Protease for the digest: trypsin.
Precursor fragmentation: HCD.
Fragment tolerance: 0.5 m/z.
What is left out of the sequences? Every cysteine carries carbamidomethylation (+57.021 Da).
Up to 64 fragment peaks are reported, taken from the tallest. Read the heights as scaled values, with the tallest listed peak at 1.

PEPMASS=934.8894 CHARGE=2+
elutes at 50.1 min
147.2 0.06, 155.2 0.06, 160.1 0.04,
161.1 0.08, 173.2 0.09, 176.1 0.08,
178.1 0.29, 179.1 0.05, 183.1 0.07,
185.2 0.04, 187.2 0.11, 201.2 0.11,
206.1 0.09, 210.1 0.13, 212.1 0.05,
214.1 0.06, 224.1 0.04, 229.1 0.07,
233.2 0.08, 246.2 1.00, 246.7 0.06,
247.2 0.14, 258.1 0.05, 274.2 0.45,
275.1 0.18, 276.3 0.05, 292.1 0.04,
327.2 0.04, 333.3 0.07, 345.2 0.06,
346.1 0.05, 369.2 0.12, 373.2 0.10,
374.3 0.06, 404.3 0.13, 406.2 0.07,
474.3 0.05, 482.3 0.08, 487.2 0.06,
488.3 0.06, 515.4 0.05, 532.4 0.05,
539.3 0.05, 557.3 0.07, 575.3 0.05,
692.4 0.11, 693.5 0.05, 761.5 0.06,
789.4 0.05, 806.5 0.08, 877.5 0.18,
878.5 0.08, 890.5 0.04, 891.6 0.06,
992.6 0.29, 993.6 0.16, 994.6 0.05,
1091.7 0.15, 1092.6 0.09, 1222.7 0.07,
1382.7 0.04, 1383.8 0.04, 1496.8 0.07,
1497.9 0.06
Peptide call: CIVNCMVDANCQAGEK (confidence 99%)
Molecular formula: C72H121N23O27S4 | Observed mass: 1867.764 Da | Cleavage: one end was not made by the enzyme
Fragment ions: {"y1": 147.2, "y2": 276.3, "y3": 333.3, "y4": 404.3, "y5": 532.4, "y6": 692.4, "y7": 806.5, "y10": 1091.7, "y11": 1222.7, "y12": 1382.7, "y13": 1496.8, "b2": 274.2, "b3": 373.2, "b4": 487.2, "y5-NH3": 515.4, "b6-NH3": 761.5, "a2": 246.2, "b7 or y8": 877.5, "y9 or b8": 992.6, "y6 M+1": 693.5, "y10 M+1": 1092.6, "y12 M+1": 1383.8, "y13 M+1": 1497.9}